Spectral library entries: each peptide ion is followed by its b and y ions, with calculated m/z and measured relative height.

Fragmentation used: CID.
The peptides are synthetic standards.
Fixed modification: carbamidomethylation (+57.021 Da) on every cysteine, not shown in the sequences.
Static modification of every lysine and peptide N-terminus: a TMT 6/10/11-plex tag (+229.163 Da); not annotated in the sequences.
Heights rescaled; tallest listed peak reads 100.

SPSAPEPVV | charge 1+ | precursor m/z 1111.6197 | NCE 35
314.207  2 <y3>
317.202  3 <b1>
501.287  17 <b3>
540.303  15 <y5>
572.324  63 <b4>
611.340  5 <y6>
669.377  4 <b5>
795.425  47 <y8>
798.419  100 <b6>
895.472  4 <b7>
994.541  64 <b8>

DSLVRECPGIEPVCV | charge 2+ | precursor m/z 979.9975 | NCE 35
278.117  5 <y2>
345.197  14 <b1>
377.185  4 <y3>
432.229  6 <b2>
474.238  28 <y4>
545.313  13 <b3>
593.808  3 <b8(2+)>
603.281  6 <y5>
622.319  18 <b9(2+)>
644.382  11 <b4>
678.861  32 <b10(2+)>
743.382  95 <b11(2+)>
764.387  1 <y13(2+)>
791.908  61 <b12(2+)>
800.483  9 <b5>
807.903  10 <y14(2+)>
841.443  90 <b13(2+)>
870.439  30 <y8>
921.458  72 <b14(2+)>
929.525  18 <b6>
1030.470  7 <y9>
1089.556  23 <b7>
1186.609  2 <b8>
1243.630  9 <b9>
1315.613  15 <y11>
1356.714  47 <b10>
1414.682  7 <y12>
1485.757  100 <b11>
1527.766  4 <y13>
1614.798  21 <y14>
1681.878  14 <b13>

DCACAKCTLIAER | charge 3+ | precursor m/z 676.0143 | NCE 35
304.162  1 <y2>
345.197  11 <b1>
375.199  4 <y3>
488.283  6 <y4>
505.228  7 <b2>
576.265  5 <b3>
582.799  20 <b6(2+)>
601.367  9 <y5>
610.355  6 <y8(2+)>
645.874  30 <y9(2+)>
662.814  7 <b7(2+)>
702.414  3 <y6>
713.338  19 <b8(2+)>
725.889  7 <y10(2+)>
736.296  3 <b4>
761.408  13 <y11(2+)>
769.880  49 <b9(2+)>
807.333  3 <b5>
826.422  42 <b10(2+)>
841.423  26 <y12(2+)>
861.941  24 <b11(2+)>
862.445  28 <y7>
926.462  100 <b12(2+)>

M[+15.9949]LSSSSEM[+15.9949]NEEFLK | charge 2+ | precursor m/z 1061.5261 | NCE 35
376.276  50 <y1>
377.206  17 <b1>
489.360  33 <y2>
490.290  17 <b2>
636.428  67 <y3>
765.471  50 <y4>
967.460  33 <b7>
1008.556  100 <y6>
1155.592  33 <y7>
1357.581  17 <b10>
1371.666  33 <y9>
1458.698  17 <y10>
1486.624  33 <b11>
1545.730  33 <y11>
1632.762  33 <y12>
1633.692  50 <b12>
1745.847  33 <y13>
1746.776  50 <b13>

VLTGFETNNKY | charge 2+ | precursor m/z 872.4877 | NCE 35
329.239  51 <b1>
442.323  45 <b2>
499.261  9 <y6(2+)>
539.339  17 <y2>
543.370  31 <b3>
572.795  3 <y7(2+)>
600.392  25 <b4>
601.306  3 <y8(2+)>
653.382  20 <y3>
708.372  3 <y10(2+)>
747.460  31 <b5>
767.425  50 <y4>
781.951  100 <b10(2+)>
876.503  18 <b6>
977.551  12 <b7>
997.515  33 <y6>
1091.593  12 <b8>
1144.584  23 <y7>
1201.605  73 <y8>
1205.636  14 <b9>
1302.653  76 <y9>
1415.737  73 <y10>

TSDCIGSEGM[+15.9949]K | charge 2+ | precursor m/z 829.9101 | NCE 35
331.218  3 <b1>
376.276  28 <y1>
418.250  9 <b2>
427.218  1 <y6(2+)>
483.760  3 <y7(2+)>
523.311  1 <y2>
533.277  100 <b3>
580.333  14 <y3>
621.289  4 <y9(2+)>
693.307  21 <b4>
709.375  3 <y4>
796.407  7 <y5>
806.392  23 <b5>
853.429  18 <y6>
863.413  10 <b6>
950.445  4 <b7>
966.513  7 <y7>
1079.488  39 <b8>
1126.543  49 <y8>
1136.509  12 <b9>
1241.570  4 <y9>
1283.545  9 <b10>
1328.602  4 <y10>

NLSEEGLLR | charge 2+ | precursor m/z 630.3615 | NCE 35
229.658  13 <y4(2+)>
288.203  4 <y2>
344.213  32 <b1>
401.287  4 <y3>
457.297  31 <b2>
458.309  100 <y4>
458.759  13 <y8(2+)>
544.329  16 <b3>
587.351  74 <y5>
673.372  66 <b4>
716.394  8 <y6>
802.414  80 <b5>
803.426  52 <y7>
859.436  47 <b6>
916.510  37 <y8>
972.520  80 <b7>
1085.604  43 <b8>

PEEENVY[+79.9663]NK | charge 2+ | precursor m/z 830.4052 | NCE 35
327.223  4 <b1>
376.276  40 <y1>
416.712  1 <y4(2+)>
456.266  72 <b2>
473.733  11 <y5(2+)>
490.319  24 <y2>
538.255  2 <y6(2+)>
585.308  85 <b3>
602.776  4 <y7(2+)>
667.297  5 <y8(2+)>
714.351  100 <b4>
733.348  74 <y3>
832.417  1 <y4>
927.462  50 <b6>
946.460  71 <y5>
1075.502  12 <y6>
1170.492  24 <b7>
1204.545  25 <y7>
1284.535  31 <b8>
1333.587  11 <y8>

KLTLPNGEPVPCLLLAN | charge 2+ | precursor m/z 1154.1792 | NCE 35
587.428  6 <b1>
656.405  9 <b8(2+)>
700.512  5 <b2>
704.932  6 <b9(2+)>
754.466  40 <b10(2+)>
800.433  22 <y7>
801.560  16 <b3>
802.992  4 <b11(2+)>
883.008  19 <b12(2+)>
914.644  48 <b4>
939.550  51 <b13(2+)>
996.555  100 <y9>
1011.697  1 <b5>
1052.634  79 <b15(2+)>
1088.152  68 <b16(2+)>
1125.740  9 <b6>
1182.761  5 <b7>
1311.804  56 <b8>
1393.714  13 <y13>
1408.856  2 <b9>
1506.798  11 <y14>
1507.925  100 <b10>
1765.008  1 <b12>
1878.092  1 <b13>

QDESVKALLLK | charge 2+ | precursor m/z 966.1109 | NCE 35
358.229  5 <b1>
376.276  32 <y1>
473.256  36 <b2>
489.360  27 <y2>
572.415  8 <y6(2+)>
573.332  7 <b6(2+)>
602.444  40 <y3>
608.851  10 <b7(2+)>
621.949  4 <y7(2+)>
665.465  67 <y8(2+)>
689.330  14 <b4>
715.528  20 <y4>
721.935  46 <b9(2+)>
729.987  100 <y9(2+)>
778.477  34 <b10(2+)>
786.565  30 <y5>
787.500  27 <y10(2+)>
788.399  16 <b5>
1143.823  27 <y6>
1145.657  27 <b6>
1216.694  26 <b7>
1242.891  8 <y7>
1329.923  48 <y8>
1442.862  32 <b9>
1458.966  23 <y9>
1555.946  31 <b10>
1573.993  14 <y10>

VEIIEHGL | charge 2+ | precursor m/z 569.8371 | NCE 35
326.182  16 <y3>
329.239  2 <b1>
455.225  5 <y4>
458.281  11 <b2>
475.779  100 <b6(2+)>
504.290  79 <b7(2+)>
571.365  4 <b3>
681.393  2 <y6>
684.449  23 <b4>
810.436  1 <y7>
813.492  71 <b5>
950.551  2 <b6>